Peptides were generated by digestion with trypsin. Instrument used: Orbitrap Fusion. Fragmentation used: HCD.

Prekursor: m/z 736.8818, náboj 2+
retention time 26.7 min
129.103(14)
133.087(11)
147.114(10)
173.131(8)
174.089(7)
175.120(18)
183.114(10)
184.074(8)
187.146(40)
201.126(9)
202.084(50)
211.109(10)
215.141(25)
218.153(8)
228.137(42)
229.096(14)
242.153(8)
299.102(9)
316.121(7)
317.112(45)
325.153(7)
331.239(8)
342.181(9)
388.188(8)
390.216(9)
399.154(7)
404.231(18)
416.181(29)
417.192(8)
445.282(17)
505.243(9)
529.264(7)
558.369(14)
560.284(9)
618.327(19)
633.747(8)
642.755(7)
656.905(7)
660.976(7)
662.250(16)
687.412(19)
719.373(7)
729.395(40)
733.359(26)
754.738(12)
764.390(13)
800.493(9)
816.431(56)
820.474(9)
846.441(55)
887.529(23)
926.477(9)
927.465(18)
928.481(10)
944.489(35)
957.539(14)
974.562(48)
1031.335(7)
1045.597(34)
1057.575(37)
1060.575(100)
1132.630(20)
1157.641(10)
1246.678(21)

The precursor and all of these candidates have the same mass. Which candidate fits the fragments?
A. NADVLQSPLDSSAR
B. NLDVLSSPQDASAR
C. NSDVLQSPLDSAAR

C

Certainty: 99%
Annotated peaks: 174.09 -> a2, 175.12 -> y1, 184.07 -> b2-H2O, 202.08 -> b2, 299.10 -> b3-H2O, 317.11 -> b3, 388.19 -> a4, 399.15 -> b4-NH3, 404.23 -> y4, 416.18 -> b4, 529.26 -> b5, 729.40 -> y7, 816.43 -> y8, 926.48 -> y9-H2O, 927.47 -> y9-NH3, 944.49 -> y9, 1057.58 -> y10